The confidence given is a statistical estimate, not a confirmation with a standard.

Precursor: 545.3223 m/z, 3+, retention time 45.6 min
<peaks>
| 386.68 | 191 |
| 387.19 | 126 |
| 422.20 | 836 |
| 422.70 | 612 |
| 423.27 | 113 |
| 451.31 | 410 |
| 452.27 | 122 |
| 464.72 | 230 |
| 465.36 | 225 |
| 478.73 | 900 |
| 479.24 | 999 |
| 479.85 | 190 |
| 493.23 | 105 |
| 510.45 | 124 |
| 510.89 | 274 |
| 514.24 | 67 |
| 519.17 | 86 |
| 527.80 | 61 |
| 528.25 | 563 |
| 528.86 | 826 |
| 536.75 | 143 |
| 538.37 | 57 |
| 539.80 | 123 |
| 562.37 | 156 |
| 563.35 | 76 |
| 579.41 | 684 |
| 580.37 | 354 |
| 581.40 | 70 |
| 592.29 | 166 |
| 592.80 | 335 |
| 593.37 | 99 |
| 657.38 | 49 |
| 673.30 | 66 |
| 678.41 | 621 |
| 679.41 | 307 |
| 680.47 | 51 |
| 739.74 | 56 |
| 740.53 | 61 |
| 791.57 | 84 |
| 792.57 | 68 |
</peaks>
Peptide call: [TMTpro]-ASGHDAIVQK[TMTpro]
P(correct): 99%
Next best: none in contention
PTMs: a TMTpro tag on the N-terminus and a TMTpro tag on K10; Molecular formula: C59[13C]14H122N16[15N]4O21; Monoisotopic mass: 1632.9444 Da; Precursor mass error: +0.4 ppm; Protein: Protein-export membrane protein SecF (secF, A0A291Q488); Position in protein: 78-87; Order taken from the database: A1-H4
Fragment ions:
479.24: b(7)²⁺
422.20: b(6)²⁺
579.41: y(2)
678.41: y(3)
528.25: b(8)²⁺
451.31: y(1)
592.80: b(9)²⁺
679.41: y(3) M+1
386.68: b(5)²⁺
562.37: y(2)-NH3
452.27: y(1) M+1
791.57: y(4)
563.35: y(2)-NH3 M+1
657.38: b(4)

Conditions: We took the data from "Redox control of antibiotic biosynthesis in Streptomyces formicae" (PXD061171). The analysed material came from Streptomyces formicae. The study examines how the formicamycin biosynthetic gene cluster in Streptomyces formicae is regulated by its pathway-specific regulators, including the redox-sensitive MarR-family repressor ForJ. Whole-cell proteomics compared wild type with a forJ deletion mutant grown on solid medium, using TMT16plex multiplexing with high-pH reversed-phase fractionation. Experimental condition: material: whole-cell biomass; medium: SFM agar; time: 5 days growth. Proteolysis: trypsin. MS2 spectra: CID, acquired on Orbitrap Eclipse. MS2 resolution: low (0.5 m/z tolerance).